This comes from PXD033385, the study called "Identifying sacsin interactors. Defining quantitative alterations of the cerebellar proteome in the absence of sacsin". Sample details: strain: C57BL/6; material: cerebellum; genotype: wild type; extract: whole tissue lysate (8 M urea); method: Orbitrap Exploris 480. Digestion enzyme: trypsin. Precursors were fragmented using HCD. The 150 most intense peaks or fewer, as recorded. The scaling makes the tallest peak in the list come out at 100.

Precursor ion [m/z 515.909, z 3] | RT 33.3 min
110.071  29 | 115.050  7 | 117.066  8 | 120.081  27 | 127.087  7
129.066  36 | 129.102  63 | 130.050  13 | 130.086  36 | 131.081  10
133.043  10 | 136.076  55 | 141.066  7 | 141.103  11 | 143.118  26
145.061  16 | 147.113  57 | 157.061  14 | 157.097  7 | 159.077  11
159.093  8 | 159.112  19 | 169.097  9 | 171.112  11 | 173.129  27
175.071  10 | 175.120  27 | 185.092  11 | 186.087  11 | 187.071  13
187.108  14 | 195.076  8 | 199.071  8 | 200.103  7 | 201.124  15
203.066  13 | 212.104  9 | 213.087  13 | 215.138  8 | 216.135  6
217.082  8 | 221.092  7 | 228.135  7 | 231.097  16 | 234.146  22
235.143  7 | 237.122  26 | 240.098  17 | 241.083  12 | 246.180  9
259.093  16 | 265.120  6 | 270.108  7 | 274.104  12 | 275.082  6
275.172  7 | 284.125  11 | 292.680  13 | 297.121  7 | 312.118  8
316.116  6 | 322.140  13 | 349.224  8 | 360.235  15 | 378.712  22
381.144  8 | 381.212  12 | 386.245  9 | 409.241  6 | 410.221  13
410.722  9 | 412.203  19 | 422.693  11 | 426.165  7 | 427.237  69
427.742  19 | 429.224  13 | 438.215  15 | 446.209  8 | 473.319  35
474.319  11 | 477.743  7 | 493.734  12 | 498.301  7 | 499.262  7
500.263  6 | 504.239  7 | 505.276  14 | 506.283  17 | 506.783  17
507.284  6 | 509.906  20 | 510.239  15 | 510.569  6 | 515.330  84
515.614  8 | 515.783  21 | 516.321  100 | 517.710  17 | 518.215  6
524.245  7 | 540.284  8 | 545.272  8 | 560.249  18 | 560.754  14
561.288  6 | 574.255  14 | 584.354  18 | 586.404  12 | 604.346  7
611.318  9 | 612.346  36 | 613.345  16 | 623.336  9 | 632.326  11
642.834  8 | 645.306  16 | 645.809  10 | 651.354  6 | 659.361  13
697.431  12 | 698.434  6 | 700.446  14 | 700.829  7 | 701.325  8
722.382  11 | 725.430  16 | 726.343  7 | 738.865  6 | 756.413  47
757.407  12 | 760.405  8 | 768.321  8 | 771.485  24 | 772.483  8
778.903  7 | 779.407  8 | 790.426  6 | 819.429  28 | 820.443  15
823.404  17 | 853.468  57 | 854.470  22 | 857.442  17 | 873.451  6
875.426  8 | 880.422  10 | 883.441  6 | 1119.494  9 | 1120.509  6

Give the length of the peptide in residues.
Residue count: 13.

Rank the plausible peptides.
  QQGLDEN[Deamidated]HELFSK: 99%

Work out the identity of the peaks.
110.07 [H immonium], 120.08 [F immonium], 129.10 [y1-H2O+], 130.09 [y1-NH3+], 147.11 [y1+], 216.14 [y2-H2O+], 234.15 [y2+], 240.10 [b2-NH3+], 297.12 [b3-NH3+], 381.21 [y3+], 427.24 [b4+], 438.22 [y7++], 493.73 [y8-H2O++], 509.91 [precursor-H2O+++], 510.24 [precursor-H2O+++ isotope], 510.57 [precursor-H2O+++ 2nd isotope], 517.71 [b9-H2O++], 518.22 [b9-H2O++ isotope], 524.25 [b5-H2O+], 560.25 [y9++], 560.75 [y9++ isotope], 574.26 [b10-H2O++], 623.34 [y5+], 645.31 [y11++], 645.81 [y11++ isotope], 700.83 [y12-NH3++], 701.33 [y12-NH3++ isotope], 760.41 [y6+], 768.32 [b7-H2O+], 875.43 [y7+], 1119.49 [y9+]

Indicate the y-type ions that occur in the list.
y1, y2, y3, y5, y6, y7, y9 and y11.

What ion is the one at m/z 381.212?
The ion y3+ accounts for m/z 381.212: the last 3 residues (FSK), charge 1+.

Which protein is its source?
Isoform 1 of Gamma-adducin (Add3, Q9QYB5-2, Mus musculus), residues 573 to 585 (shared; other genes: 3).